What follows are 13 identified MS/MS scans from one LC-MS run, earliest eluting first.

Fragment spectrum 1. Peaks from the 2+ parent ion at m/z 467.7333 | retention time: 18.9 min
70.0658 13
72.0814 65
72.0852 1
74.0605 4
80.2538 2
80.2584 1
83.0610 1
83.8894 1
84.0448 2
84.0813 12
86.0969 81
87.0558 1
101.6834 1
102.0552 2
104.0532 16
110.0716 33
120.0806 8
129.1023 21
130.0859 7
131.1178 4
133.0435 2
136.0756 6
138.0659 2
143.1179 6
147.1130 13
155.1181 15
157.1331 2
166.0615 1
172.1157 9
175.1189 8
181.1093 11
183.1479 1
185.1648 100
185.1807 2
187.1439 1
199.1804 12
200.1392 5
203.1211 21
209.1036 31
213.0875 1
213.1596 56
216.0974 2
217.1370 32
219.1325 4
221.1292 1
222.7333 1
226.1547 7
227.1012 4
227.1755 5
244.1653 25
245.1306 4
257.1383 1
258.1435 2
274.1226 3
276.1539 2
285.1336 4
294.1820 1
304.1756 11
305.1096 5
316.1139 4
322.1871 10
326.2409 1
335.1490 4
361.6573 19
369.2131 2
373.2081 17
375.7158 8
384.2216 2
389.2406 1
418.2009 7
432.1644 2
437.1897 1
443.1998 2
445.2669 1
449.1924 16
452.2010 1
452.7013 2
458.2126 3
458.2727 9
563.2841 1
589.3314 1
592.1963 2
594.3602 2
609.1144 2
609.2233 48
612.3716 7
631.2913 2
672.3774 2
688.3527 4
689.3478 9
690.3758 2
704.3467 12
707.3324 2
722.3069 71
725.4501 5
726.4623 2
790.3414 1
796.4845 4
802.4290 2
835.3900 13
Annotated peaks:
Imm-V 72.0814
Imm-L/I 86.0969
Imm-N 87.0558
Imm-C(cam) 133.0435
y1 175.1189
a2 185.1648
internal LL-28 199.1804
b2 213.1596
internal LL 227.1755
internal LC[Carbamidomethyl] 274.1226
b3 326.2409
y2 335.1490
y5^2 361.6573
y6^2 418.2009
y3-17 432.1644
y3 449.1924
y4-17 592.1963
y4 609.2233
y5 722.3069
y6 835.3900
Shortlist:
- VLLC[Carbamidomethyl]NC[Carbamidomethyl]R (prob. 99%)

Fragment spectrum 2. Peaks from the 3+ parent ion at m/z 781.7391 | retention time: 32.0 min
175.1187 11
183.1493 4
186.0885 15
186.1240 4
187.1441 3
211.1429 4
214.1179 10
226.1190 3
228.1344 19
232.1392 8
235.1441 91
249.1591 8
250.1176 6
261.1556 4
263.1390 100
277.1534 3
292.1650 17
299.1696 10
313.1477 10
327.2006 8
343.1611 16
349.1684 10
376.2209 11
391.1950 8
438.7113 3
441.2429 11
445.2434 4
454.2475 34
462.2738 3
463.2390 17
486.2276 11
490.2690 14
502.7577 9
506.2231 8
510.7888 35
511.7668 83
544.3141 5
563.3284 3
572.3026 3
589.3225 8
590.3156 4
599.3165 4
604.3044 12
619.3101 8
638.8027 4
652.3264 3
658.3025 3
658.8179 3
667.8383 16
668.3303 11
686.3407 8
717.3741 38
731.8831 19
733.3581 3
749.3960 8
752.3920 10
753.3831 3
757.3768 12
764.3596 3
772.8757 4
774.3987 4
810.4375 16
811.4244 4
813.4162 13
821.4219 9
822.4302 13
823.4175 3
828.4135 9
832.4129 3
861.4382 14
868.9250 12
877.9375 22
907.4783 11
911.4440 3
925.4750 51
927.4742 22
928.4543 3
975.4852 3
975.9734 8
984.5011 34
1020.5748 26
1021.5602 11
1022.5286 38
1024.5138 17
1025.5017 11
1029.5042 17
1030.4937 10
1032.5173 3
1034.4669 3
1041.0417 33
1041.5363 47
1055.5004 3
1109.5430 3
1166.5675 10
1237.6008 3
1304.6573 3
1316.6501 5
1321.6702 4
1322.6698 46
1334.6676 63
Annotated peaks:
internal NV-28 186.1240
internal NV 214.1179
internal PAG 226.1190
internal LN 228.1344
a2 235.1441
internal YL-28 249.1591
b2 263.1390
internal YL 277.1534
internal YK 292.1650
internal PAGS 313.1477
internal LNV 327.2006
internal NVE 343.1611
y3 349.1684
b3 376.2209
internal YLN 391.1950
a4 462.2738
y9^2 463.2390
y4 486.2276
b4 490.2690
y10-18^2 502.7577
internal NVEY 506.2231
y10^2 511.7668
b5-17 572.3026
b10^2 589.3225
y5 599.3165
y13^2 619.3101
b12-18^2 652.3264
y14^2 667.8383
y6-18 668.3303
y6 686.3407
y15^2 731.8831
b14-18^2 749.3960
y7 757.3768
y16^2 813.4162
y8 828.4135
y17-18^2 868.9250
y17^2 877.9375
y9-18 907.4783
y9 925.4750
y18^2 927.4742
y19-18^2 975.4852
y19-17^2 975.9734
y19^2 984.5011
y10 1022.5286
b20-18^2 1032.5173
y20^2 1041.0417
b20^2 1041.5363
y11 1109.5430
y12 1166.5675
y13 1237.6008
b12-17 1304.6573
y14-18 1316.6501
b12 1321.6702
y14 1334.6676
Shortlist:
- VYLNVEYKPAGSPPAASLHSDK (prob. 99%)

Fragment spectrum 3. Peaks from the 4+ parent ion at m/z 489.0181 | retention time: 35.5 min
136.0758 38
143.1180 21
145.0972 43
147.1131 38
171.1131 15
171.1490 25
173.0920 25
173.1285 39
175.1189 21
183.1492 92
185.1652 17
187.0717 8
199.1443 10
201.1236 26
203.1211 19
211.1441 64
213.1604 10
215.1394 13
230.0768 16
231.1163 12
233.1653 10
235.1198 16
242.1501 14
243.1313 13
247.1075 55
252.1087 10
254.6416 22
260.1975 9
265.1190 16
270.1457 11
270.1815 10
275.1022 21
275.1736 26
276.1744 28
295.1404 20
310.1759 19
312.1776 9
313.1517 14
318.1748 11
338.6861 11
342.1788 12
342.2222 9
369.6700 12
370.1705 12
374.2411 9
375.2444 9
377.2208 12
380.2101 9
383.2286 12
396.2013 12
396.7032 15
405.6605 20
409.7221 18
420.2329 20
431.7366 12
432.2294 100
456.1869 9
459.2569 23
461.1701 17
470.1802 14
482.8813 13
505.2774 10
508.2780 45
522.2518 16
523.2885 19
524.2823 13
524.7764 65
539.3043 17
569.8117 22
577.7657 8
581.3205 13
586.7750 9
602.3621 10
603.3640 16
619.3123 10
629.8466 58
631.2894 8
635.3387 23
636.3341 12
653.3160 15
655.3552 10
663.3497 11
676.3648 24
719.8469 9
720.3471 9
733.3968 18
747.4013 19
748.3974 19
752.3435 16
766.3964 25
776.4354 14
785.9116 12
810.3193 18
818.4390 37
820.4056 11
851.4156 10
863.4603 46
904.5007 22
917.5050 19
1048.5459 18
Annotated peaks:
a2 145.0972
b2 173.0920
y1 175.1189
a3 242.1501
b3 270.1457
internal PSQ-18 295.1404
y2 312.1776
internal PSQ 313.1517
y5^2 338.6861
b4 383.2286
y7^2 409.7221
y11^3 420.2329
y8^2 459.2569
internal PLPSQ 523.2885
y14^3 524.2823
y9^2 524.7764
y4 539.3043
y10^2 581.3205
y11^2 629.8466
y5 676.3648
y6 747.4013
y14^2 785.9116
y7 818.4390
y8 917.5050
y9 1048.5459
Shortlist:
- TAPLPSQPIMVAAHNLHR (prob. 99%)

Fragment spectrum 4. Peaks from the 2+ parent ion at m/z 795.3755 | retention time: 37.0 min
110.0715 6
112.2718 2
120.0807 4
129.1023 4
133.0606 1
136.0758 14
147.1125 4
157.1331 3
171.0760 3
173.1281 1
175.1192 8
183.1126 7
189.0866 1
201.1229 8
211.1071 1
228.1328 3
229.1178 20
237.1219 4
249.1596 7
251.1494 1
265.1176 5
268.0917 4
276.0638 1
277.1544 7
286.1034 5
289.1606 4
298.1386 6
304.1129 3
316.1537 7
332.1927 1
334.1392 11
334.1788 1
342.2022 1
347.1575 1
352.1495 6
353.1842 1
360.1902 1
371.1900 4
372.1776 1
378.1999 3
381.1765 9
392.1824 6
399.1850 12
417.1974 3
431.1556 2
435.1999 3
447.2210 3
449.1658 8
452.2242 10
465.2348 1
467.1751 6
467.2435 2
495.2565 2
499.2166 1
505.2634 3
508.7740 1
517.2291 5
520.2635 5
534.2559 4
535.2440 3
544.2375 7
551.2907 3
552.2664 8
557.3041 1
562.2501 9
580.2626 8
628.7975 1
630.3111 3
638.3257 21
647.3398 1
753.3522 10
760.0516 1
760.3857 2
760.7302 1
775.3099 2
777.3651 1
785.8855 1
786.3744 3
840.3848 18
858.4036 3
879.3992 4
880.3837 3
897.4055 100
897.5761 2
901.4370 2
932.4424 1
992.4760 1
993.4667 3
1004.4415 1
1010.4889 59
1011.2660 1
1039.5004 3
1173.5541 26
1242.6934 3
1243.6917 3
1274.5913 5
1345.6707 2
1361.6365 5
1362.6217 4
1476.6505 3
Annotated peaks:
Imm-Y 136.0758
internal ST-18 171.0760
y1 175.1192
internal ST 189.0866
a2 201.1229
b2-18 211.1071
b2 229.1178
internal TY-28 237.1219
internal YL-28 249.1596
internal TY 265.1176
internal YL 277.1544
internal DST-18 286.1034
y2 289.1606
b3-18 298.1386
internal DST 304.1129
b3 316.1537
internal STY-18 334.1392
internal YLG 334.1788
internal STY 352.1495
internal TYL-18 360.1902
internal TYL 378.1999
b4-18 399.1850
b4 417.1974
y3-17 435.1999
y3 452.2242
internal STYL 465.2348
internal DSTY 467.1751
y4 551.2907
a5 552.2664
b5-18 562.2501
b5 580.2626
y11-18^2 628.7975
y5 638.3257
y6 753.3522
precursor-18^2 786.3744
y7 840.3848
y8-18 879.3992
y8-17 880.3837
y8 897.4055
y9-18 992.4760
y9-17 993.4667
y9 1010.4889
y10 1173.5541
y11 1274.5913
y12 1361.6365
y13 1476.6505
Shortlist:
- LDSTYLGSDSVYNR (prob. 99%)

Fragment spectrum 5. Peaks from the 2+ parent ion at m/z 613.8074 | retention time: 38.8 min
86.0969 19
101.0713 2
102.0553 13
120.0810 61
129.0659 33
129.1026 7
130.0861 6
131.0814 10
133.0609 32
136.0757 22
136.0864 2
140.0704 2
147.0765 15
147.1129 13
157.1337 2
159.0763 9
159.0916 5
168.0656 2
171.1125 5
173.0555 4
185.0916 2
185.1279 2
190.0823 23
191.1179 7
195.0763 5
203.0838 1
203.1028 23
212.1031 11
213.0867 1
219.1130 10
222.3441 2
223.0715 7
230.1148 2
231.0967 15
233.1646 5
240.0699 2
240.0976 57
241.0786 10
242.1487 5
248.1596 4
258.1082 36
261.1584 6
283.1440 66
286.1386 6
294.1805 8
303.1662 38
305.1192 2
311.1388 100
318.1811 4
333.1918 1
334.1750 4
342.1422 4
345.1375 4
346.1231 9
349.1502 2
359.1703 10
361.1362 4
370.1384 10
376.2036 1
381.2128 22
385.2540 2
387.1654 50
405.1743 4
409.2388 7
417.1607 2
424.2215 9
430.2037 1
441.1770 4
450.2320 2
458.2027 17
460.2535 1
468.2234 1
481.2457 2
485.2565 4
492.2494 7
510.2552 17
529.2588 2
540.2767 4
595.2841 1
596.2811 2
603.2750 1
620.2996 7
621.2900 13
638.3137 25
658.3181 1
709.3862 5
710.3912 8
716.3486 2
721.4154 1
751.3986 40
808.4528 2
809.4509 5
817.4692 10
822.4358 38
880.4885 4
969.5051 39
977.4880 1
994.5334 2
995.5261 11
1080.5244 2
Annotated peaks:
Imm-L/I 86.0969
Imm-Q 101.0713
a1 102.0553
Imm-F 120.0810
y1-18 129.1026
y1-17 130.0861
y1 147.1129
internal AL-28 157.1337
internal AL 185.1279
internal FA-28 191.1179
internal FA 219.1130
a2 230.1148
b2-18 240.0976
b2-17 241.0786
internal LQ 242.1487
b2 258.1082
y2 294.1805
internal QES 345.1375
y6^2 376.2036
y3 381.2128
b3-18 387.1654
b3 405.1743
b4-18 458.2027
internal QFAL 460.2535
y8^2 485.2565
y4-18 492.2494
y4 510.2552
y9-18^2 540.2767
y5-18 620.2996
y5-17 621.2900
y5 638.3137
y6 751.3986
y7 822.4358
y8 969.5051
Shortlist:
- EQFALQESFK (prob. 99%)

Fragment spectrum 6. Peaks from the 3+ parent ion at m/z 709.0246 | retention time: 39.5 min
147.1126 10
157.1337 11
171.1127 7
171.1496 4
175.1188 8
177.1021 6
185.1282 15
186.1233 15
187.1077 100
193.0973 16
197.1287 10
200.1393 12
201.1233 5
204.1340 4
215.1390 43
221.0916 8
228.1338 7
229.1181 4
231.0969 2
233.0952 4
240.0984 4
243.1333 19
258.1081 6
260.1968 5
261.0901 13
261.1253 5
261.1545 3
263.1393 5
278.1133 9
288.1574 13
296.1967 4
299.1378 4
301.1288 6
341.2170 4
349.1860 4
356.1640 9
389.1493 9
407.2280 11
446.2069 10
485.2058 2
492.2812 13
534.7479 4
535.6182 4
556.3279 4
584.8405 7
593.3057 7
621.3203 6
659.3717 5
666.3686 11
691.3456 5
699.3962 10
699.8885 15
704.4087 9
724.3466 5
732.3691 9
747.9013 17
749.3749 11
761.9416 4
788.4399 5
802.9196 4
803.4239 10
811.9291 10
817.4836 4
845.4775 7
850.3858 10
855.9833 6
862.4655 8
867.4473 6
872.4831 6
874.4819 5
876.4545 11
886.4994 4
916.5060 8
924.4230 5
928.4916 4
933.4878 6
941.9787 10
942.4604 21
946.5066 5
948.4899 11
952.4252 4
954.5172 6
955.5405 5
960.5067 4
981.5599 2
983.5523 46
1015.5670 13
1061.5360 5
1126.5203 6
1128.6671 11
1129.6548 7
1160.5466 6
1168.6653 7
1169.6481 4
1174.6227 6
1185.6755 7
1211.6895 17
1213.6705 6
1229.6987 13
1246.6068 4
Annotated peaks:
y1 147.1126
a2 215.1390
internal GEA-18 240.0984
b2 243.1333
internal GEA 258.1081
y2 260.1968
internal YGK 349.1860
b3-18 356.1640
internal MEQ 389.1493
b4-18 485.2058
y10^2 492.2812
y11^2 556.3279
y12^2 584.8405
y13^2 666.3686
y14^2 747.9013
y15-18^2 802.9196
y15-17^2 803.4239
y15^2 811.9291
y16-18^2 867.4473
y16^2 876.4545
y9 886.4994
y17^2 941.9787
y10 983.5523
y12 1168.6653
Shortlist:
- EIMEQYYGKPGEAAVQAIK (prob. 99%)

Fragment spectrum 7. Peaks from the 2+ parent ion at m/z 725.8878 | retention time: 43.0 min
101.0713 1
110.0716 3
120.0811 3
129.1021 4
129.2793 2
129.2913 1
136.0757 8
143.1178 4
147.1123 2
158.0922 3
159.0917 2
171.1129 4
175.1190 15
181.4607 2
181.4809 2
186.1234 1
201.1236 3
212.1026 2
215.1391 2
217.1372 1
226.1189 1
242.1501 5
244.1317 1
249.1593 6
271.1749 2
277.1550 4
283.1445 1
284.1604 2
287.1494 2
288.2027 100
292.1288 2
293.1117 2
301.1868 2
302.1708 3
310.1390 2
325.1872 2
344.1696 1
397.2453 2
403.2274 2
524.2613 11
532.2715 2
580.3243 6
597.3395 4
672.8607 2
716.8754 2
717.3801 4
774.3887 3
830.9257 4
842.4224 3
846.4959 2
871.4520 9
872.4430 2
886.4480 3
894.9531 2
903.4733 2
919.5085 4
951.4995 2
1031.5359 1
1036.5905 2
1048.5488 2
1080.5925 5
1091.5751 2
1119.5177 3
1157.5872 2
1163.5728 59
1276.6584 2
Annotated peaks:
Imm-F 120.0811
Imm-Y 136.0757
y1-17 158.0922
y1 175.1190
a2 249.1593
y2-17 271.1749
b2 277.1550
y2 288.2027
y3 403.2274
y4 532.2715
b4 580.3243
precursor-17^2 717.3801
y7 871.4520
b7 919.5085
b8 1048.5488
y9-17 1157.5872
b9 1163.5728
b10 1276.6584
Shortlist:
- LYFRPLEEDLR (prob. 99%)

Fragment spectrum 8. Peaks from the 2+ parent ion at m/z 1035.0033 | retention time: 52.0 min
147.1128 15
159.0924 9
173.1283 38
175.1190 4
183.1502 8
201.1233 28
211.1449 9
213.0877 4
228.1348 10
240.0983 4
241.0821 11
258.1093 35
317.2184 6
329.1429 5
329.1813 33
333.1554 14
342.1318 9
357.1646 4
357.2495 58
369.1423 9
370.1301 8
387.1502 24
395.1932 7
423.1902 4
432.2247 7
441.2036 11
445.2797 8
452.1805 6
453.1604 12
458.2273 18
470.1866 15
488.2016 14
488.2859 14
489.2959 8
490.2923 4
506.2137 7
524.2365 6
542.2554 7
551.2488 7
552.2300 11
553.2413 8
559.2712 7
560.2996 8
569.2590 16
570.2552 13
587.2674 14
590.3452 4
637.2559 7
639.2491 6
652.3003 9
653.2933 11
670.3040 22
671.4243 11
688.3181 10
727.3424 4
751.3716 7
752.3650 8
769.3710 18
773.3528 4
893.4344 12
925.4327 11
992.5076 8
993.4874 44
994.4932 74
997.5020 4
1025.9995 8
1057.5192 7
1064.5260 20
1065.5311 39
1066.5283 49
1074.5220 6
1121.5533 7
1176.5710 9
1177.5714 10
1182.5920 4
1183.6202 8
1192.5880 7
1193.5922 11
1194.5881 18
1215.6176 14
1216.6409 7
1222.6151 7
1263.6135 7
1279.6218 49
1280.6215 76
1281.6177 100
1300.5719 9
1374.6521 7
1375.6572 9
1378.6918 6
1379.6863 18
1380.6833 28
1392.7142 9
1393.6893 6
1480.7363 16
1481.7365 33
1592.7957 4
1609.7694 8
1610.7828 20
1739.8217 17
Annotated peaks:
y1 147.1128
Imm-W 159.0924
y3 317.2184
y4 445.2797
y5 560.2996
b7-17 773.3528
y8 893.4344
y9 992.5076
precursor-18^2 1025.9995
y10 1121.5533
b11 1176.5710
b11 iso1 1177.5714
y12-64 1215.6176
y11 1222.6151
y12 1279.6218
y12 iso1 1280.6215
y12 iso2 1281.6177
y13-17 1375.6572
y13 1392.7142
Shortlist:
- WSTSNTLGTEVSM[Oxidation]VDQGLK (prob. 90%)

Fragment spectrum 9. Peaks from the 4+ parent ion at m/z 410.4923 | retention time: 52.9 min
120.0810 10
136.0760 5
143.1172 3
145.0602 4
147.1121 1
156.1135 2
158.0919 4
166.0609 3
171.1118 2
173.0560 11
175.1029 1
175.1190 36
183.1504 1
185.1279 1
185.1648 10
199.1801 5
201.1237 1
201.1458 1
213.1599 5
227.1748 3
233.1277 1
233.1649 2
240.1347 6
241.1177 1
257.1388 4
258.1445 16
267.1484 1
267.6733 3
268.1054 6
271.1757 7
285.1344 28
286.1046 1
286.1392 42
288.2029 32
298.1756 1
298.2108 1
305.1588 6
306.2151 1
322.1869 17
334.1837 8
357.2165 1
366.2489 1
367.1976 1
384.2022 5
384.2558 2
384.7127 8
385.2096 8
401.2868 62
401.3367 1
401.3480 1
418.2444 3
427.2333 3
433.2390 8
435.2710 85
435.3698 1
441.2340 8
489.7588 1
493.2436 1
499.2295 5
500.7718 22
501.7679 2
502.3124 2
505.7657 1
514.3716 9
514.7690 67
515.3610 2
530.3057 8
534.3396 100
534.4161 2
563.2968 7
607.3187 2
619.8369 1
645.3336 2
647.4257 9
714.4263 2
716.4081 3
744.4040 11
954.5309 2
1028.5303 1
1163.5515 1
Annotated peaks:
Imm-F 120.0810
Imm-Y 136.0760
y1-17 158.0919
y1 175.1190
internal II-28 199.1801
y3^2 201.1458
internal II 227.1748
a2 257.1388
y2-17 271.1757
b2 285.1344
y2 288.2029
y5^2 306.2151
b3 384.2022
y3-17 384.2558
b6^2 384.7127
y3 401.2868
b7^2 433.2390
b4 499.2295
b8-18^2 505.7657
y4 514.3716
b8^2 514.7690
internal LRPY 530.3057
b9^2 563.2968
b10^2 619.8369
b8 1028.5303
Shortlist:
- FHVDLRPYPIILR (prob. 99%)

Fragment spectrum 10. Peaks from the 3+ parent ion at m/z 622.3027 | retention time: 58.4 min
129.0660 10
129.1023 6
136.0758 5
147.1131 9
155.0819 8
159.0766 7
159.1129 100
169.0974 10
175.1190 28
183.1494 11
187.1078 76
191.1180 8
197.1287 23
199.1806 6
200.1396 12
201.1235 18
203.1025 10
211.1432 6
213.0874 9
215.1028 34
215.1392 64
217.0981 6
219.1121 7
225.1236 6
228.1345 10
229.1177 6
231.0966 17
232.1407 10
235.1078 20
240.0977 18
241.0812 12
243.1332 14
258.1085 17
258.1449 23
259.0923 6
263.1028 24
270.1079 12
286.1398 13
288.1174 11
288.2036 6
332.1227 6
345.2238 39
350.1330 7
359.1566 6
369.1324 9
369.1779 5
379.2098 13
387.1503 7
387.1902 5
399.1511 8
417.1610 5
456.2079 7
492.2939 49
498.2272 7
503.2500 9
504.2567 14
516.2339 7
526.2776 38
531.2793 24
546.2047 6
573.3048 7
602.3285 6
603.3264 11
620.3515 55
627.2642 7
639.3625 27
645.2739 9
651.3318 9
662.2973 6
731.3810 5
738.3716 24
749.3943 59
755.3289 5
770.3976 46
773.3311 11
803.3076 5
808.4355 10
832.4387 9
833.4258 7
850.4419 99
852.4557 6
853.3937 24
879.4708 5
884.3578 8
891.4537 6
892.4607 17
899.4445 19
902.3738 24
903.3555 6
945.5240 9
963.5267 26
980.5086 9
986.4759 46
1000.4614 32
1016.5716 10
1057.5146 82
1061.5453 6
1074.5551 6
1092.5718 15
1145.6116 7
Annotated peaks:
y1 175.1190
a2 187.1078
b2 215.1028
a3 258.1449
internal DAT-18 270.1079
b3 286.1398
internal DAT 288.1174
y2 288.2036
y3 345.2238
internal TEQ 359.1566
b4-18 369.1779
internal EEQ 387.1503
b4 387.1902
internal DATE 417.1610
y4 492.2939
b5 516.2339
y5-17 603.3264
y5 620.3515
b6-18 627.2642
b6 645.2739
y6-18 731.3810
y6 749.3943
b7 773.3311
y7-18 832.4387
y7 850.4419
b8-18 884.3578
b8 902.3738
y8-18 945.5240
y8 963.5267
y9-18 1074.5551
y9 1092.5718
Shortlist:
- VDATEEQELTEQFGIR (prob. 99%)

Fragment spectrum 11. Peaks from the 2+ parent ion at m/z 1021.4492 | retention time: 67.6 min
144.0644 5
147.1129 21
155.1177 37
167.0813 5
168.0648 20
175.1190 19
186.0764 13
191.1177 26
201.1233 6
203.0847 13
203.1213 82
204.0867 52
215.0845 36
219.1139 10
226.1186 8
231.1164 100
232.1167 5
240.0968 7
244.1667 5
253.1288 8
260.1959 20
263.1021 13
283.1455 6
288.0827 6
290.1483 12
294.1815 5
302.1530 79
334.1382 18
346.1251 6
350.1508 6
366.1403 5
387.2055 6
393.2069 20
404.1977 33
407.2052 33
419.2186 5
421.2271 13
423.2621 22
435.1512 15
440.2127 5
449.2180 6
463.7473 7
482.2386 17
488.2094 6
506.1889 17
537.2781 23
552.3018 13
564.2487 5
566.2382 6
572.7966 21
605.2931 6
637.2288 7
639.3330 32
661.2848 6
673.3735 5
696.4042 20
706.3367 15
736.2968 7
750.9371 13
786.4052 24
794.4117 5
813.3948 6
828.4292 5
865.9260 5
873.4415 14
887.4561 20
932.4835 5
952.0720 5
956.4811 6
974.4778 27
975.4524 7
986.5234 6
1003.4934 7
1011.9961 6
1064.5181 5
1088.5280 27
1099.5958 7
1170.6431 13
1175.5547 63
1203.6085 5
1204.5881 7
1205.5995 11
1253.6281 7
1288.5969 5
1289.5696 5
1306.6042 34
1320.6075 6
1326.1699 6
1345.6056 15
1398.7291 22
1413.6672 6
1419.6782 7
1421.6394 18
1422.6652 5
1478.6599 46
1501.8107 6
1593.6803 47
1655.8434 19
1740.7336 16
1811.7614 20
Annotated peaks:
y1 147.1129
internal AF-28 191.1177
internal MA 203.0847
a2 203.1213
internal AF 219.1139
b2 231.1164
y2 260.1959
internal FD 263.1021
internal DGD 288.0827
b3 302.1530
internal AFD 334.1382
internal MAF 350.1508
a4 421.2271
y3 423.2621
internal FDGD 435.1512
b4 449.2180
y4 552.3018
b5 564.2487
y5 639.3330
b7 736.2968
y6 786.4052
y7 887.4561
y8-18 956.4811
y8 974.4778
y9 1088.5280
y10 1175.5547
y11-18 1288.5969
y11-17 1289.5696
y11 1306.6042
y12 1421.6394
y13 1478.6599
y14 1593.6803
y15 1740.7336
y16 1811.7614
Shortlist:
- VMAFDGDMSNSTFSEYLK (prob. 99%)

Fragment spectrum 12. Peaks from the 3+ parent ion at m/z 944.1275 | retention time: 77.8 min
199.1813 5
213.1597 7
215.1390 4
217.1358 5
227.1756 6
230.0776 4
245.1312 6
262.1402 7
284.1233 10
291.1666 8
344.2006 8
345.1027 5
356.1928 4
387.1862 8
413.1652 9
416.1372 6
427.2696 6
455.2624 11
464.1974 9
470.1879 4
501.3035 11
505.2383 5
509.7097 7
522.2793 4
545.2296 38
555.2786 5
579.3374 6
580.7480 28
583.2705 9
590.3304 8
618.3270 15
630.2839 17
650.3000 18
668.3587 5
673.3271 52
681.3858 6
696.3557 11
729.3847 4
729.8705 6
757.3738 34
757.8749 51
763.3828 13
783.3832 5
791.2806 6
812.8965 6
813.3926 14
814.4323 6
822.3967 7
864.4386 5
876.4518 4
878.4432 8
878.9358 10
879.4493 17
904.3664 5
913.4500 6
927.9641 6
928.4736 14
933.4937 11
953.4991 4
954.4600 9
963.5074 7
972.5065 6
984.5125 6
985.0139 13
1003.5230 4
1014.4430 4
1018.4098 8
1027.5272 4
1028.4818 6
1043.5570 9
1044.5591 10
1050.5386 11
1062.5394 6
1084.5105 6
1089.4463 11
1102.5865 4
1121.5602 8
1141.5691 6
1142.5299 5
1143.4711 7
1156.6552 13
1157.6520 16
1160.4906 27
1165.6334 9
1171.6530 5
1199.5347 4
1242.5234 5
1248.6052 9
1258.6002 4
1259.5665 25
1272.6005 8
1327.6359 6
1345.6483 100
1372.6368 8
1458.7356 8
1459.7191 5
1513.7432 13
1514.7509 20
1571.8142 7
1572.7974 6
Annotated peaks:
y2 262.1402
internal PGE 284.1233
internal NAAV 356.1928
internal PGEE 413.1652
y4 464.1974
internal PGEEG 470.1879
internal PGEEGI 583.2705
y6 650.3000
y13^2 673.3271
y14^2 729.8705
y7 763.3828
b7 791.2806
y8 876.4518
b8 904.3664
y9 933.4937
b9 1018.4098
y10 1062.5394
b10 1089.4463
b11-17 1143.4711
b11 1160.4906
b12-17 1242.5234
y12 1248.6052
b12 1259.5665
y13-18 1327.6359
y13 1345.6483
b13 1372.6368
y14 1458.7356
y15 1571.8142
Shortlist:
- LDAC[Carbamidomethyl]SDEINAAVIIPGEEGIISVSDDK (prob. 99%)

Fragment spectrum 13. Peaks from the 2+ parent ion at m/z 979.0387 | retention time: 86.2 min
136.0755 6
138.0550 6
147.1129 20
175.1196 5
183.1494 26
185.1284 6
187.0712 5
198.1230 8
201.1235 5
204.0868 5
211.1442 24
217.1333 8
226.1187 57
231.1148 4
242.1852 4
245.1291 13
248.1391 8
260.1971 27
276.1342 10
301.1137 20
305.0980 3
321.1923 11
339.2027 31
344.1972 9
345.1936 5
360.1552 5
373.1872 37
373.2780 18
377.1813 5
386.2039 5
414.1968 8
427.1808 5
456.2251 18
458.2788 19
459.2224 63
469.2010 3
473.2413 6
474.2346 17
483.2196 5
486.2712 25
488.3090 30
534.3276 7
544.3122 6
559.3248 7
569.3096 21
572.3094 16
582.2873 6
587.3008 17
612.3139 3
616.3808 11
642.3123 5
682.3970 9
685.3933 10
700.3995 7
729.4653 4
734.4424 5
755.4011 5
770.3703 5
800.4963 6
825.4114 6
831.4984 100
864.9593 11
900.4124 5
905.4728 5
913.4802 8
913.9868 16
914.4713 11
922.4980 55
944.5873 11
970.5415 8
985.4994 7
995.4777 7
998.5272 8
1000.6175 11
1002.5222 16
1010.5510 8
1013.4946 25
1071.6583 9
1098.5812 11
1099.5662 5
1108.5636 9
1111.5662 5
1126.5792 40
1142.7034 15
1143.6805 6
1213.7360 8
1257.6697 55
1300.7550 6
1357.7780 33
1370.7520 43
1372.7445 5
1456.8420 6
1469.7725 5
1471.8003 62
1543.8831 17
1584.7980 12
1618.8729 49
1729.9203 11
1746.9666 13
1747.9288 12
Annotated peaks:
y1 175.1196
b2 187.0712
b3 301.1137
a4 386.2039
b4 414.1968
b5-18 483.2196
b6-18 582.2873
y5 616.3808
y6 729.4653
y7 800.4963
precursor-17^2 970.5415
y9 1000.6175
y10 1071.6583
y11 1142.7034
y12 1213.7360
y13 1300.7550
y14 1357.7780
y15 1456.8420
y16 1543.8831
Shortlist:
- DANISVGSAAASLAISLLQR (prob. 90%)

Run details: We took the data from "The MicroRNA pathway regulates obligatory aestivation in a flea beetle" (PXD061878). Organism of origin: Psylliodes chrysocephalus. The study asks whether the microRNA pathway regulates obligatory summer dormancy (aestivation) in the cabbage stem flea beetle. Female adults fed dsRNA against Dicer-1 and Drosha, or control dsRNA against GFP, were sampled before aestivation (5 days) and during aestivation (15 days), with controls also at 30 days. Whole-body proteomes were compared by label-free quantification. The sample: material: whole body, adult females (pool of 4). The proteins underwent trypsin digestion. Instrument used: Q Exactive. Fragmentation used: HCD.